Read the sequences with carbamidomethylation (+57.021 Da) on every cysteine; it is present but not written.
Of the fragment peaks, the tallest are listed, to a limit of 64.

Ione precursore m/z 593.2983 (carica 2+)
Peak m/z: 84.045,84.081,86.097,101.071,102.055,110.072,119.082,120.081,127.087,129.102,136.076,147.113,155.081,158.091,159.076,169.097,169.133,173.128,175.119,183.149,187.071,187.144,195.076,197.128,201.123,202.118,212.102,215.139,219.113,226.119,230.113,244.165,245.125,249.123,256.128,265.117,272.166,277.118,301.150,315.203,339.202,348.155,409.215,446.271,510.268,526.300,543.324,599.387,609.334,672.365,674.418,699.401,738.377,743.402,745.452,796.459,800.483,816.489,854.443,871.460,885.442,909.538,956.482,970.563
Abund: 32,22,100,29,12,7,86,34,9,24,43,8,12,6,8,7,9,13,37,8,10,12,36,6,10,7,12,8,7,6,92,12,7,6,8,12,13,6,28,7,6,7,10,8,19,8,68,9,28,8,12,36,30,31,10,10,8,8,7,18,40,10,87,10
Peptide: TQAFEVTFSR
Estimated probability: 99%
Precursor error: -0.5 ppm; Share of listed intensity explained: 40%; Bond coverage: 7 of 9; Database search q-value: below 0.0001; Neutral mass: 1184.582 Da
Ions assigned: immonium E-H2O at 84.045, immonium Q at 101.071, immonium E at 102.055, immonium F at 120.081, y1-NH3 at 158.091, y1 at 175.119, a2 at 202.118, b2-H2O at 212.102, b2 at 230.113, y2-NH3 at 245.125, b3 at 301.150, internal-AFE at 348.155, y3 at 409.215, y4 at 510.268, y5 at 609.334, y6 at 738.377, y7 at 885.442, y8 at 956.482
Likely also present: KLIGATDPLQAEPGTIR (3+), giving y4 at 446.271, y5 at 543.324, y6 at 672.365, b7 at 699.401, y7 at 743.402, b8 at 796.459, y8 at 871.460, b9 at 909.538

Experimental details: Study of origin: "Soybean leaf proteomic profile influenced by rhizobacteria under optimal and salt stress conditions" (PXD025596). The material is from Glycine max. Peptides were generated by digestion with trypsin. Data acquired on Q Exactive HF.